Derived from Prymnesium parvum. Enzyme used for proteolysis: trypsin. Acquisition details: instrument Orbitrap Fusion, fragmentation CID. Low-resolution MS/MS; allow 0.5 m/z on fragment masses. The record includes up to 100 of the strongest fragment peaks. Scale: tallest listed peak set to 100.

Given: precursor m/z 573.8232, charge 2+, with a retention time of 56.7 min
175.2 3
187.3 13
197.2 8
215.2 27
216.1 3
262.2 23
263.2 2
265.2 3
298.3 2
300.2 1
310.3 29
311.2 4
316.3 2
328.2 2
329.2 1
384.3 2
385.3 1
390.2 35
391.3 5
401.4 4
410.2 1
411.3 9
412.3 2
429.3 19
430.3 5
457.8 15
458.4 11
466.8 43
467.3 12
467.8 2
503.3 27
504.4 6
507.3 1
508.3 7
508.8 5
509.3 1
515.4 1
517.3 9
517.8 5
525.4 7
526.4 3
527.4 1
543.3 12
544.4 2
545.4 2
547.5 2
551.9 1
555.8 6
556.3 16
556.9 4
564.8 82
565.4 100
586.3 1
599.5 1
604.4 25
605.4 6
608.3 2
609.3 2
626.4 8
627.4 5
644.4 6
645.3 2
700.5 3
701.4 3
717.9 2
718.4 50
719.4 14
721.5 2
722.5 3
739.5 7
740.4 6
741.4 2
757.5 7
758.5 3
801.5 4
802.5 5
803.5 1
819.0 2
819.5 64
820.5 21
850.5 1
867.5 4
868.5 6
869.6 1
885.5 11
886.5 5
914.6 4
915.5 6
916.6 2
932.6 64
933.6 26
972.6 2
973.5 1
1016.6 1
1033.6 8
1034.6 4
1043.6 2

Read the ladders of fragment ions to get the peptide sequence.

For the precursor at m/z 573.8232 in charge state 2+, the neutral mass is 1145.632 Da.

The y series goes from the C-terminus, and its starting value is water plus a proton (19.018):
y1 175.2: +156.2 = R
y2 262.2: +87.0 = S
y3 390.2: +128.0 = K/Q
y4 503.3: +113.1 = L/I
y5 604.4: +101.1 = T
y6 718.4: +114.0 = N
y7 819.5: +101.1 = T
y8 932.6: +113.1 = L/I
y9 1033.6: +101.0 = T
How far from the last y ion to MH+? 113.0 = L/I

b series, read from the N-terminus, beginning at a proton (1.007):
b2 215.2: +214.2 = maybe D + V, or L/I + T; order not shown
b3 328.2: +113.0 = L/I
b4 429.3: +101.1 = T
b5 543.3: +114.0 = N
b6 644.4: +101.1 = T
b7 757.5: +113.1 = L/I
b8 885.5: +128.0 = K/Q
What is left from the last b ion to MH+ less water: 243.1 = maybe D + K/Q, or E + N, or G + W, or R + S; order not shown

The peptide in the match is ITLTNTLQSR, at 1145.640 Da by calculation. The masses do not tell L from I or K from Q, so that choice is not read from the ladders.

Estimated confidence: 99%
Identified fragments:
| m/z | ion |
|---|---|
| 175.2 | y1+ |
| 187.3 | a2+ |
| 197.2 | b2-H2O+ |
| 215.2 | b2+ |
| 262.2 | y2+ |
| 310.3 | b3-H2O+ |
| 328.2 | b3+ |
| 390.2 | y3+ |
| 391.3 | y3+ isotope |
| 401.4 | a4+ |
| 411.3 | b4-H2O+ |
| 412.3 | b4-H2O+ isotope |
| 429.3 | b4+ |
| 430.3 | b4+ isotope |
| 457.8 | y8-H2O++ |
| 466.8 | y8++ |
| 503.3 | y4+ |
| 504.4 | y4+ isotope |
| 517.3 | y9++ |
| 525.4 | b5-H2O+ |
| 543.3 | b5+ |
| 544.4 | b5+ isotope |
| 564.8 | precursor-H2O++ |
| 604.4 | y5+ |
| 605.4 | y5+ isotope |
| 626.4 | b6-H2O+ |
| 644.4 | b6+ |
| 645.3 | b6+ isotope |
| 700.5 | y6-H2O+ |
| 718.4 | y6+ |
| 719.4 | y6+ isotope |
| 739.5 | b7-H2O+ |
| 757.5 | b7+ |
| 758.5 | b7+ isotope |
| 801.5 | y7-H2O+ |
| 802.5 | y7-NH3+ |
| 803.5 | y7-NH3+ isotope |
| 819.5 | y7+ |
| 820.5 | y7+ isotope |
| 867.5 | b8-H2O+ |
| 868.5 | b8-NH3+ |
| 869.6 | b8-NH3+ isotope |
| 885.5 | b8+ |
| 886.5 | b8+ isotope |
| 914.6 | y8-H2O+ |
| 915.5 | y8-NH3+ |
| 916.6 | y8-NH3+ isotope |
| 932.6 | y8+ |
| 933.6 | y8+ isotope |
| 1033.6 | y9+ |
| 1034.6 | y9+ isotope |